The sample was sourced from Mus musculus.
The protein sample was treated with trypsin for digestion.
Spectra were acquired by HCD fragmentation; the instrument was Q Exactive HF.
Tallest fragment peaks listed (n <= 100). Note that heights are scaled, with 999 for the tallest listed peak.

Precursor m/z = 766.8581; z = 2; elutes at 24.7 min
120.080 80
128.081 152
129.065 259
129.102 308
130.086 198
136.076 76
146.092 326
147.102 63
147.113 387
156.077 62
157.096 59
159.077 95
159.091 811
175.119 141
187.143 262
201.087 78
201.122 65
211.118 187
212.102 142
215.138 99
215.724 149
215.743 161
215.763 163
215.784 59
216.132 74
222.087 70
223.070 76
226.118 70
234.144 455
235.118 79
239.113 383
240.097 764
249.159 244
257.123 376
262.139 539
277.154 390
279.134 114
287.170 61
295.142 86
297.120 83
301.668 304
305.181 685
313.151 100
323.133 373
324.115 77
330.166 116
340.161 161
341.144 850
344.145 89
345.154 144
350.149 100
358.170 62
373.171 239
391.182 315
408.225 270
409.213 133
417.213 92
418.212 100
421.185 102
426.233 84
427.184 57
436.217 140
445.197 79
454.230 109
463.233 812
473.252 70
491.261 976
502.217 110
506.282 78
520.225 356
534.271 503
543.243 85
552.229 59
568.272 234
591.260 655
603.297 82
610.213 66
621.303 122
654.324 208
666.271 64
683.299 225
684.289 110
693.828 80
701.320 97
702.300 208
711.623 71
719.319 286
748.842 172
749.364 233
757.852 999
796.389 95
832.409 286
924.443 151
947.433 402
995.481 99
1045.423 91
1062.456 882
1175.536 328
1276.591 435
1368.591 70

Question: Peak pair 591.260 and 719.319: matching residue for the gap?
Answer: The observed gap, 128.059, agrees with the residue mass of glutamine (Q), 128.059.

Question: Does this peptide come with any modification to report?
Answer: None to report.

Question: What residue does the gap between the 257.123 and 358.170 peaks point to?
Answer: The observed gap, 101.047, agrees with the residue mass of threonine (T), 101.048.

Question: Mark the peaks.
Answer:
- 147.113: y1
- 262.139: y2
- 391.182: y3
- 520.225: y4
- 591.260: y5
- 719.319: y6
- 832.409: y7
- 947.433: y8
- 1062.456: y9
- 1175.536: y10
- 1276.591: y11
- 257.123: b2
- 358.170: b3
- 129.102: y1-H2O
- 130.086: y1-NH3
- 373.171: y3-H2O
- 502.217: y4-H2O
- 702.300: y6-NH3
- 1045.423: y9-NH3
- 693.828: y12-H2O^2
- 239.113: b2-H2O
- 240.097: b2-NH3
- 340.161: b3-H2O
- 341.144: b3-NH3
- 454.230: b4-NH3
- 568.272: b5-H2O
- 683.299: b6-H2O
- 684.289: b6-NH3
- 796.389: b7-H2O
- 924.443: b8-H2O
- 995.481: b9-H2O
- 1368.591: b12-H2O
- 757.852: parent-H2O^2
- 187.143: internal TL-CO
- 201.087: internal AE
- 215.138: internal TL
- 330.166: internal TLD
- 344.145: internal LDD

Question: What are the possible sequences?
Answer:
#1 QQTLDDLQAEEDK - 99%